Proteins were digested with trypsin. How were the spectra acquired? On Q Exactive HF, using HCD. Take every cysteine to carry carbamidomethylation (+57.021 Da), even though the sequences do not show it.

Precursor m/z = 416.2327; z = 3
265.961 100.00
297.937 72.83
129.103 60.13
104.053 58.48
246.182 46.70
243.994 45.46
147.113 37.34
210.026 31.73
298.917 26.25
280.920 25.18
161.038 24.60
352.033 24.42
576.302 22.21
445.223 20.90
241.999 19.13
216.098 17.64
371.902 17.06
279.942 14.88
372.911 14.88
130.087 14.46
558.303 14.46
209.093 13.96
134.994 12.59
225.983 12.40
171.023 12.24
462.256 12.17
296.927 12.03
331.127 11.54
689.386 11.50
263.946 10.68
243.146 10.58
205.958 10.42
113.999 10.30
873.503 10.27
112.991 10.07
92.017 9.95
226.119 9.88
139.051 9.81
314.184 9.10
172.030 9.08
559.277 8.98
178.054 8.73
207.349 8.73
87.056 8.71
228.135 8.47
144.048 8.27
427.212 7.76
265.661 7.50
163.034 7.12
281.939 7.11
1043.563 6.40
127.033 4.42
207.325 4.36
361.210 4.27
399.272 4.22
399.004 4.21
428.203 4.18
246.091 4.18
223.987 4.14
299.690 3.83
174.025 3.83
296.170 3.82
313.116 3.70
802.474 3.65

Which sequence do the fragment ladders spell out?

Converting the precursor at m/z 416.2327 (3+) to neutral mass gives 1245.676 Da.

Starting from water plus a proton (19.018), the y series reads from the C-terminus:
y1 147.113: +128.095 = K
y2 246.182: +99.069 = V
y3 361.210: +115.028 = D
y4 462.256: +101.046 = T
y5 576.302: +114.046 = N
y6 689.386: +113.084 = L/I
y7 802.474: +113.088 = L/I
y8 873.503: +71.029 = A
Remainder from the last y ion to MH+: 373.18 = an unresolved gap

b series (read from the N-terminus; start 1.007, a proton):
b2 246.091: +245.084 = a gap, perhaps M + N
b4 445.223: +199.132 = a gap, perhaps A + K
b5 558.303: +113.080 = L/I

From b 246.091, y 873.503 and the neutral mass: 128.10 = K

These singly charged ions give only part of the sequence: <gap 245.084>KALLNTDVK. I and L are not distinguished.

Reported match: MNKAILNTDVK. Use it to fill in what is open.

Gap 245.084 -> MN (245.083)
Total: 1245.675 Da calculated, 1245.676 Da from the precursor.

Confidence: almost certain, 99%
Assigned peaks: 87.06 is imm(N); 104.05 is imm(M); 129.10 is y(1)-H2O; 130.09 is y(1)-NH3; 147.11 is y(1); 246.09 is b(2); 246.18 is y(2); 313.12 is internal NTD-H2O; 314.18 is internal NKA; 331.13 is internal NTD; 361.21 is y(3); 427.21 is b(4)-H2O; 428.20 is b(4)-NH3; 445.22 is b(4); 462.26 is y(4); 558.30 is b(5); 559.28 is y(5)-NH3; 576.30 is y(5); 689.39 is y(6); 802.47 is y(7); 873.50 is y(8)